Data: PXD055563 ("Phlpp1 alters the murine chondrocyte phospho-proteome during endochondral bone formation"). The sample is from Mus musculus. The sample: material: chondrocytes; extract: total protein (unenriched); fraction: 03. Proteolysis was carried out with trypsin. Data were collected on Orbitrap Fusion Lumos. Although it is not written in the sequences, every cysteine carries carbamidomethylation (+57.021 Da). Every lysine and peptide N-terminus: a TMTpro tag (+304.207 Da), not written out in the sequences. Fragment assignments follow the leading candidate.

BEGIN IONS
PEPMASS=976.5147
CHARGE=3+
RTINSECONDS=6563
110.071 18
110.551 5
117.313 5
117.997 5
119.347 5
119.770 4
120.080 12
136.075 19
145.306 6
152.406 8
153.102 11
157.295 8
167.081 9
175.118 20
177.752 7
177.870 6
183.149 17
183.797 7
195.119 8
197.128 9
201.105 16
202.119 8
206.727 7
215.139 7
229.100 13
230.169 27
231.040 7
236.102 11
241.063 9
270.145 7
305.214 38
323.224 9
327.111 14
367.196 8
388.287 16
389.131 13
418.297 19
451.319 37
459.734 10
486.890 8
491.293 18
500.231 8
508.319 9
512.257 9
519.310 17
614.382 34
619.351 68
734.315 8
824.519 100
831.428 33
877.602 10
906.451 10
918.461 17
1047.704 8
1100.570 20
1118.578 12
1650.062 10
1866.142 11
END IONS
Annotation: 451.319 y1 +K; 614.382 y2 +Y; 824.519 y4 +PL; 491.293 b1 +W; 619.351 b2 +Q; 831.428 b4 +PD; 918.461 b5 +S; 1118.578 b7 +IS; 1100.570 b7-H2O; 201.105 int PM-CO; 229.100 int PM; 389.131 int CPM; 500.231 int PDSIS; 136.075 imm. Y; 305.214 intact tag
Suggested sequence: WQPDSISVSNPSCPMIPLYK
Match probability: 90%
Modifications: only the fixed ones; Chemical formula: C120[13C]14H209N27[15N]4O37S2; Calculated mass: 2926.5218 Da; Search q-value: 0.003; Measured neutral mass: 2926.522 Da; Stretches of unproven order: P3-D4, I6-S7, V8-I16, P17-L18